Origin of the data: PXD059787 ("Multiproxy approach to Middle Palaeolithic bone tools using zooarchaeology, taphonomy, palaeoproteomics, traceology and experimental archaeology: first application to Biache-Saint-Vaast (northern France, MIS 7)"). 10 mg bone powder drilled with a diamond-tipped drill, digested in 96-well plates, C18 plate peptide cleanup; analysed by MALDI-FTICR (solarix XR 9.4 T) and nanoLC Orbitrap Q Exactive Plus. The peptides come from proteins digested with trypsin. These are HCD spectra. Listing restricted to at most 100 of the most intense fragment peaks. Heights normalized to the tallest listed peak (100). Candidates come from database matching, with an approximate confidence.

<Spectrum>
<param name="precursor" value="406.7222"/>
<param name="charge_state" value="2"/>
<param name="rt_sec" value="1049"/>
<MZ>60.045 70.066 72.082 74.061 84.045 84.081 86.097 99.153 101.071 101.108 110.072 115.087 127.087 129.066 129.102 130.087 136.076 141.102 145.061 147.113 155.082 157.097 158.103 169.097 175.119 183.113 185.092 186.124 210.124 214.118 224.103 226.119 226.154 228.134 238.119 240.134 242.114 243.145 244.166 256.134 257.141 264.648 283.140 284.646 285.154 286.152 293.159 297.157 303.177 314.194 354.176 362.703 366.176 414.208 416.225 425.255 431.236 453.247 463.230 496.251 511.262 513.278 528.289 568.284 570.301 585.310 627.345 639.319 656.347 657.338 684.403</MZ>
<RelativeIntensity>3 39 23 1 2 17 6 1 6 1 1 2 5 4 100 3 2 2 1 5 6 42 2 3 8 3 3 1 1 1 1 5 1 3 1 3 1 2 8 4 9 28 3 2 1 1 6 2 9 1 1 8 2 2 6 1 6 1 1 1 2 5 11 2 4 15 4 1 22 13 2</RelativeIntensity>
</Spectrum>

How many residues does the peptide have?
Residues: 9.

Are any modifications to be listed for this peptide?
None to report.

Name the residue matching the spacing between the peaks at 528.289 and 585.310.
For a gap of 57.021, the match is glycine (G), with residue mass 57.021.

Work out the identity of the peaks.
70.066 = immonium P; 72.082 = immonium V; 84.045 = immonium Q-NH3; 101.071 = immonium Q; 127.087 = internal GP-CO; 129.066 = internal AG; 129.102 = a2; 155.082 = internal GP; 157.097 = b2; 158.103 = b2 M+1; 175.119 = y1; 210.124 = b3-H2O; 226.119 = internal PQ; 228.134 = b3; 256.134 = y5-NH3++; 264.648 = y5++; 283.140 = internal GPQ; 284.646 = y6-NH3++; 285.154 = b4; 286.152 = y3-NH3; 293.159 = y6++; 303.177 = y3; 354.176 = internal AGPQ; 414.208 = y4-NH3; 431.236 = y4; 511.262 = y5-NH3; 528.289 = y5; 568.284 = y6-NH3; 585.310 = y6; 639.319 = y7-NH3; 656.347 = y7

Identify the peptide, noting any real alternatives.
GVAGPQGAR
How sure: almost certain

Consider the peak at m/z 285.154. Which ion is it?
m/z 285.154 is b4: the first 4 residues (GVAG), charge 1+.

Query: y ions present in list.
y1, y3, y4, y5, y6 and y7.

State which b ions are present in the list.
b2, b3 and b4.